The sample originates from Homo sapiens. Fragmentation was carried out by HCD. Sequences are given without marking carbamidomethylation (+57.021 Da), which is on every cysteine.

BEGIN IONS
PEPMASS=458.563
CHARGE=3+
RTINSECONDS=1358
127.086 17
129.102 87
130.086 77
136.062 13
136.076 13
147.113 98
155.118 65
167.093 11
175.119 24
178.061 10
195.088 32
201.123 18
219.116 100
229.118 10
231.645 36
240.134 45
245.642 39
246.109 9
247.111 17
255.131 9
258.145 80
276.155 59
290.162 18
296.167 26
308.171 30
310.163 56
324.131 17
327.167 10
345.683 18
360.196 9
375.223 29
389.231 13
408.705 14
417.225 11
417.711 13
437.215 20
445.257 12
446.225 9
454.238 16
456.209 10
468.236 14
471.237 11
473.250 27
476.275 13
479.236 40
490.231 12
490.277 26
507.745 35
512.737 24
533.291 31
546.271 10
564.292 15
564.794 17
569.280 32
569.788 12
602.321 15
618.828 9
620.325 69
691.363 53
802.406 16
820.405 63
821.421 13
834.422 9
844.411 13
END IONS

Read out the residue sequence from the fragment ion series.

The precursor is at m/z 458.563, its charge is 3+, and its neutral mass is 1372.667 Da.

Stepping through the y ions from the C-terminus, beginning from water plus a proton (19.018):
y1 147.113: +128.095 = K
y2 276.155: +129.042 = E
y3 375.223: +99.068 = V
y4 476.275: +101.052 = T
y5 533.291: +57.016 = G
y6 620.325: +87.034 = S
y7 691.363: +71.038 = A
y8 820.405: +129.042 = E
MH+ exceeds the last y ion by 553.27, corresponding to a stretch of undetermined residues

Start at 1.007 (a proton) and follow the b series from the N-terminus:
b2 247.111: +246.104 = possibly M(+15.99) + V
b3 360.196: +113.085 = L/I

b 360.196 plus y 820.405 differs from the neutral mass plus two protons by 194.08 = possibly G + H

Combined: {246.104}L{194.08}EASGTVEK. These steps give only the mass of each gap. Any L could be I.

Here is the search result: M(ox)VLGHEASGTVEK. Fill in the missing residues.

M(ox)V accounts for the 246.104 gap (calc. 246.104).
GH accounts for the 194.08 gap (calc. 194.080).
The whole peptide comes to 1372.666 Da, against 1372.667 measured.

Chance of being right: 99%
Labelled peaks: y1-H2O 129.102, y1-NH3 130.086, y1 147.113, GH-CO internal 167.093, GH internal 195.088, TV internal 201.123, a2 219.116, VE internal 229.118, SGT internal 246.109, b2 247.111, y2-H2O 258.145, y2 276.155, LGH internal 308.171, GHE internal 324.131, b3 360.196, y3 375.223, LGHE internal 437.215, y4 476.275, y9^2+ 479.236, b5-CH4SO 490.277, y10^2+ 507.745, y5 533.291, y11^2+ 564.292, y11^2+ 13C 564.794, y6 620.325, y7 691.363, y8 820.405